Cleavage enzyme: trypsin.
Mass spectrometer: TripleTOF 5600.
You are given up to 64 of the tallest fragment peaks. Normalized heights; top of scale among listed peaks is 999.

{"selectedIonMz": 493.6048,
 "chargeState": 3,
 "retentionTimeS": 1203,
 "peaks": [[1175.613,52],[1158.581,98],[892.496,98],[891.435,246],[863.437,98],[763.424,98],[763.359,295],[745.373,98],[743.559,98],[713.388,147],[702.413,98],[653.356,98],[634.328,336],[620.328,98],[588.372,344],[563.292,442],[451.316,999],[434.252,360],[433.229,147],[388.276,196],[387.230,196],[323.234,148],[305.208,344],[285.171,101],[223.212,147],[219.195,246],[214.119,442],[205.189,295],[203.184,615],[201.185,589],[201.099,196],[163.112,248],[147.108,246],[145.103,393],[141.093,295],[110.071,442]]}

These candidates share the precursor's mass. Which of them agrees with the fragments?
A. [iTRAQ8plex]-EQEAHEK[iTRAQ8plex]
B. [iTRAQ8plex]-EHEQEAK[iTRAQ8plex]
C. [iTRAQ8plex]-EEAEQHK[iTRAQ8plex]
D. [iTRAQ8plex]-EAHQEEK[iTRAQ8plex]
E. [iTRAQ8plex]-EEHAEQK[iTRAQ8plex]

C
Match counts for b and y ions: 2 for A, 2 for B, 6 for C, 2 for D and 3 for E.

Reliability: 98%
Ions assigned:
* 110.07 = imm. H
* 305.21 = tag ion
* 434.25 = b1+
* 451.32 = y1+
* 563.29 = b2+
* 588.37 = y2+
* 634.33 = b3+
* 863.44 = a5+
* 891.44 = b5+